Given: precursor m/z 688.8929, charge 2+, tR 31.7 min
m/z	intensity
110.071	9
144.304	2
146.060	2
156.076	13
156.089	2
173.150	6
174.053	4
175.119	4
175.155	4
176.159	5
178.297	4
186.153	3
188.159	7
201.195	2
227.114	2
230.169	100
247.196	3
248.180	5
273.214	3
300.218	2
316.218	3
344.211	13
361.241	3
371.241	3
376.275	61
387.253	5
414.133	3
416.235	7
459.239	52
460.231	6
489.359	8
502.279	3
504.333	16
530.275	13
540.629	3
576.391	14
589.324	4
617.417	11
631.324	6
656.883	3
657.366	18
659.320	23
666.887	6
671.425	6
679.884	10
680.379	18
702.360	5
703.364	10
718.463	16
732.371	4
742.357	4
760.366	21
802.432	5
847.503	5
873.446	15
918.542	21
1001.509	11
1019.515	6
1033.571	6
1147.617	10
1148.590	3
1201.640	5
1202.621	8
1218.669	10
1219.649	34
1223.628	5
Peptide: [TMT6plex]-NDAETLQK[TMT6plex], almost certain
Calculated mass: 1375.7713 Da | Share of listed intensity explained: 62% | Precursor neutral mass: 1375.771 Da | Stretches of unproven order: none
Explained peaks: 376.275 = y1, 504.333 = y2, 617.417 = y3, 718.463 = y4, 847.503 = y5, 918.542 = y6, 1033.571 = y7, 344.211 = b1, 459.239 = b2, 530.275 = b3, 659.320 = b4, 760.366 = b5, 873.446 = b6, 1001.509 = b7, 742.357 = b5-H2O, 316.218 = a1, 502.279 = a3, 631.324 = a4, 732.371 = a5, 679.884 = precursor-H2O++, 680.379 = precursor-NH3++, 230.169 = cleaved tag

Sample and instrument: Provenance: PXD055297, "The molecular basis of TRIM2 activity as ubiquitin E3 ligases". The study's record names Homo sapiens and Mus musculus. Experimental condition: method: TMT isobaric labelling, high pH reversed-phase fractionation, nanoLC-MS/MS DDA; fraction: fraction 7. Enzyme: trypsin. Fragmentation technique: HCD.